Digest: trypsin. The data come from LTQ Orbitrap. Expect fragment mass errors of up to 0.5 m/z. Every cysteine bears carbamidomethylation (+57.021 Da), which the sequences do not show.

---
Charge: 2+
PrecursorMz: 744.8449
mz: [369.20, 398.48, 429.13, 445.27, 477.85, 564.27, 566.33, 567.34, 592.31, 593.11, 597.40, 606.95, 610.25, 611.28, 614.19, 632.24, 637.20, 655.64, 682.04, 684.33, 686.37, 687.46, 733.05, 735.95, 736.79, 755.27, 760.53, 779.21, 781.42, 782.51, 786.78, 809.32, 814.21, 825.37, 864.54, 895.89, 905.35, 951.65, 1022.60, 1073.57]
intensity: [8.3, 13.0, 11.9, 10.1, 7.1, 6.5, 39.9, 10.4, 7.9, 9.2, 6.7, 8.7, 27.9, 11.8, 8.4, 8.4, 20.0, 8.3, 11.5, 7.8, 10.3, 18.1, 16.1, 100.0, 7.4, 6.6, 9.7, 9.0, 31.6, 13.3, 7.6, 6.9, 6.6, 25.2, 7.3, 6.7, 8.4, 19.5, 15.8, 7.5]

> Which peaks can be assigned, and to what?
398.48 y4, 566.33 y6 +PA, 637.20 y7 +A, 781.42 y9 +GS, 951.65 y11 +GL, 1022.60 y12 +A, 597.40 y14^2+ +GN, 369.20 b5-H3PO4, 610.25 b8-H3PO4, 825.37 b11-H3PO4, 905.35 b11-H2O, 1073.57 b13-H2O, 735.95 parent-H2O^2+, 567.34 y6 isotope, 611.28 b8-H3PO4 isotope, 782.51 y9 isotope

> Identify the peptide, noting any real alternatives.
AGS[Phospho]GNAGLGSAPAGPPK - almost certain

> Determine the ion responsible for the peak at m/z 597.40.
For m/z 597.40, the assignment is y14^2+: the last 14 residues (GNAGLGSAPAGPPK), charge 2+.

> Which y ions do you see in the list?
y4, y6, y7, y9, y11, y12 and y14.